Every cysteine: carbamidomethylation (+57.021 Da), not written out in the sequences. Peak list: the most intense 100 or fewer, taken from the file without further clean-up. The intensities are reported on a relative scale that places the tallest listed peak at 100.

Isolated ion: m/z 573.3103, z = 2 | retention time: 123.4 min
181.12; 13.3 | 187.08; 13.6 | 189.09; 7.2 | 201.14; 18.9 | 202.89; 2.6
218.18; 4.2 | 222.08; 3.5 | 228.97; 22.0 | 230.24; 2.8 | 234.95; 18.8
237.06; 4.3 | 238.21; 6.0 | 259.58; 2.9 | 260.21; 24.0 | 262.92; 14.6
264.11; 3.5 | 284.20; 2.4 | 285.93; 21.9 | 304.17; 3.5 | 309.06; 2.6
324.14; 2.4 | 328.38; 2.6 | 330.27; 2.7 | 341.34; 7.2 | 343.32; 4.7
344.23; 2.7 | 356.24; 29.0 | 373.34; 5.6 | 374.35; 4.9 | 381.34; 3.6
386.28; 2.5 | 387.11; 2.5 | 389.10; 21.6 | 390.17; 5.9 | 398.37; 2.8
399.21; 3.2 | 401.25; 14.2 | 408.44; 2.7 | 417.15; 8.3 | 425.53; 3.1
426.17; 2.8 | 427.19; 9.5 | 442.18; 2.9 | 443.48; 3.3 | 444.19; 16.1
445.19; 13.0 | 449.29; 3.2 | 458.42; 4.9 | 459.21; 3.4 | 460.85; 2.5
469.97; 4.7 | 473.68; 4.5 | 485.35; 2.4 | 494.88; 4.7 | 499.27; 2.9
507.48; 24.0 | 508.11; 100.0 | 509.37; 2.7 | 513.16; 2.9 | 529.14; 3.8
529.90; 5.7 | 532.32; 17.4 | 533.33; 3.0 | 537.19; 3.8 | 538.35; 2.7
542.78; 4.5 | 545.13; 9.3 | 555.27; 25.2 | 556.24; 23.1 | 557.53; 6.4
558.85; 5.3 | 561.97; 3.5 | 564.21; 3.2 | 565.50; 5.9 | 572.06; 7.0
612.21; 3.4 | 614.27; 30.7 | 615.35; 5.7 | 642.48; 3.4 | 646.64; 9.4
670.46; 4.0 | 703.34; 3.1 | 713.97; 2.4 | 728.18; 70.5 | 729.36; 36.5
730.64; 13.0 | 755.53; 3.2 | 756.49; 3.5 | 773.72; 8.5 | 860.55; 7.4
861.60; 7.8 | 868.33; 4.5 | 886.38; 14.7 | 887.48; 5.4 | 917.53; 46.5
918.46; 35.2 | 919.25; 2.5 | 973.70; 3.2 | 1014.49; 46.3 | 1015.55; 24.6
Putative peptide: MPGMDGLALLK
Est. probability: 99%
Modifications: none | Monoisotopic mass: 1144.5984 Da | Mass error: +6.6 ppm | Explained intensity: 49% | Backbone bonds with an ion: 8 of 10 | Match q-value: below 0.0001 | Order not fixed by the main ion series: G6-L7, L10-K11
Matched peaks:
a2 201.14
b2 228.97
y2 260.21
b3 285.93
y3-NH3 or y7-H2O(2+) 356.24
y3 373.34
a4 389.10
b4-H2O 399.21
b4 417.15
y4-NH3 427.19
y4 444.19
y10(2+) 508.11
b5 532.32
b5 M+1 533.33
y6 614.27
y6 M+1 615.35
y7 729.36
y8 860.55
b9-H2O 868.33
b9 886.38
b9 M+1 887.48
y9 917.53
y10 1014.49
y10 M+1 1015.55

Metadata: Species of origin: Escherichia coli. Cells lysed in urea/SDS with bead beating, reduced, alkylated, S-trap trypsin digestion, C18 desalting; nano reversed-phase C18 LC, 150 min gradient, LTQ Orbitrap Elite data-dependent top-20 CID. Recorded for this sample: material: cells. Protease: trypsin. MS/MS on LTQ Orbitrap Elite, fragmentation by CID. Expect fragment mass errors of up to 0.5 m/z.